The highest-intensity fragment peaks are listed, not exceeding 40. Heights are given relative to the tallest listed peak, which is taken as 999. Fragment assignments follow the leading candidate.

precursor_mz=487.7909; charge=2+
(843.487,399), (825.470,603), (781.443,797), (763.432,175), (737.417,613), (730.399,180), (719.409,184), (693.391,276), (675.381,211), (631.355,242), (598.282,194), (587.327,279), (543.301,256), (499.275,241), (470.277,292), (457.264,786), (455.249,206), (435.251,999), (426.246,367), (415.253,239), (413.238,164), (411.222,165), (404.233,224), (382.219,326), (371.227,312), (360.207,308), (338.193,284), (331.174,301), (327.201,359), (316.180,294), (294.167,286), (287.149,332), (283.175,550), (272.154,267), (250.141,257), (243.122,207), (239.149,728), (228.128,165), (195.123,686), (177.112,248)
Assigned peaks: 730.399: b7, 843.487: b8, 825.470: b8-H2O
Plausible peptides:
1) TLVSETVLL: favoured
2) IVESTLSLL: outside chance

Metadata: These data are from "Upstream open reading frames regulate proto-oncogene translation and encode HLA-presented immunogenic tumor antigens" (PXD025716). Source organism: Homo sapiens. HLA class I immunoaffinity purification with pan-HLA antibody W6/32 from CD34-enriched progenitor cells; peptides separated on 25 cm PepMap nano-LC column, 90 min gradient, Orbitrap Fusion Lumos, data-dependent top-speed CID, m/z 400–650. Conditions of this sample: material: CD34-enriched hematopoietic progenitor cells from mobilized blood; clinical group: benign (no hematological malignancy); extract: HLA class I peptides (W6/32 immunoaffinity); method: nano-LC-MS/MS, Orbitrap Fusion Lumos, CID, positive. Prep note: protease digestion skipped. Peptides were fragmented with CID.